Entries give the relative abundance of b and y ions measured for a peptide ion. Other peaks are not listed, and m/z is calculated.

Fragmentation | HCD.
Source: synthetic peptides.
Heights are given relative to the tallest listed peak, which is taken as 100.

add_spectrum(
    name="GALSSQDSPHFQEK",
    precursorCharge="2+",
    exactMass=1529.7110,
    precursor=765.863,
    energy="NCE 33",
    ms2={
    1402.660: (5, "y12+"),
    1384.613: (6, "b13+"),
    1289.576: (74, "y11+"),
    1255.570: (9, "b12+"),
    1202.544: (67, "y10+"),
    1127.512: (12, "b11+"),
    1115.512: (28, "y9+"),
    987.453: (68, "y8+"),
    980.443: (14, "b10+"),
    872.426: (63, "y7+"),
    785.394: (100, "y6+"),
    746.332: (3, "b8+"),
    737.352: (4, "y13++"),
    701.833: (22, "y12++"),
    688.341: (31, "y5+"),
    659.299: (4, "b7+"),
    645.291: (49, "y11++"),
    601.775: (28, "y10++"),
    558.259: (8, "y9++"),
    551.282: (59, "y4+"),
    544.273: (2, "b6+"),
    494.230: (2, "y8++"),
    436.717: (2, "y7++"),
    416.214: (8, "b5+"),
    404.214: (25, "y3+"),
    329.182: (31, "b4+"),
    276.155: (21, "y2+"),
    242.150: (54, "b3+"),
    147.113: (19, "y1+"),
    129.066: (13, "b2+")
}
)

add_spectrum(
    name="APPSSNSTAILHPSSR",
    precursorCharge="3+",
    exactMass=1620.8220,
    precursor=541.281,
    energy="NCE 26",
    ms2={
    1269.655: (1, "y12+"),
    1068.580: (1, "y10+"),
    1039.542: (1, "b11+"),
    981.548: (1, "y9+"),
    926.458: (1, "b10+"),
    880.500: (2, "y8+"),
    813.374: (1, "b9+"),
    809.463: (2, "y7+"),
    775.900: (1, "y15++"),
    742.337: (1, "b8+"),
    727.373: (100, "y14++"),
    696.379: (4, "y6+"),
    678.847: (6, "y13++"),
    635.331: (4, "y12++"),
    591.815: (2, "y11++"),
    588.804: (1, "b12++"),
    583.295: (6, "y5+"),
    534.793: (1, "y10++"),
    491.277: (1, "y9++"),
    446.236: (11, "y4+"),
    405.235: (1, "y7++"),
    353.182: (1, "b4+"),
    348.693: (1, "y6++"),
    292.151: (1, "y5++"),
    266.150: (1, "b3+"),
    169.097: (16, "b2+")
}
)

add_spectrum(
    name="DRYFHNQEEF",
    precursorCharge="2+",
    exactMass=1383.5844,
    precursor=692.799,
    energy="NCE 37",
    ms2={
    1090.470: (6, "b8+"),
    961.427: (10, "b7+"),
    833.369: (45, "b6+"),
    719.326: (90, "b5+"),
    610.260: (6, "b9++"),
    582.267: (66, "b4+"),
    545.739: (29, "b8++"),
    481.217: (47, "b7++"),
    435.199: (17, "b3+"),
    417.188: (100, "b6++"),
    360.167: (58, "b5++"),
    295.129: (3, "y2+"),
    272.135: (22, "b2+"),
    166.086: (28, "y1+")
}
)

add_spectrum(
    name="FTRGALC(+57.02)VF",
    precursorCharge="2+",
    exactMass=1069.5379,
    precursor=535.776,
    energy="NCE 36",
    ms2={
    923.477: (2, "y8+"),
    905.466: (14, "b8+"),
    822.429: (3, "y7+"),
    806.398: (100, "b7+"),
    646.367: (86, "b6+"),
    533.283: (27, "b5+"),
    462.246: (3, "b4+"),
    462.242: (3, "y8++"),
    425.185: (1, "y3+"),
    405.224: (9, "b3+"),
    403.703: (4, "b7++"),
    323.687: (4, "b6++"),
    267.145: (2, "b5++"),
    265.155: (18, "y2+"),
    249.123: (2, "b2+"),
    166.086: (68, "y1+")
}
)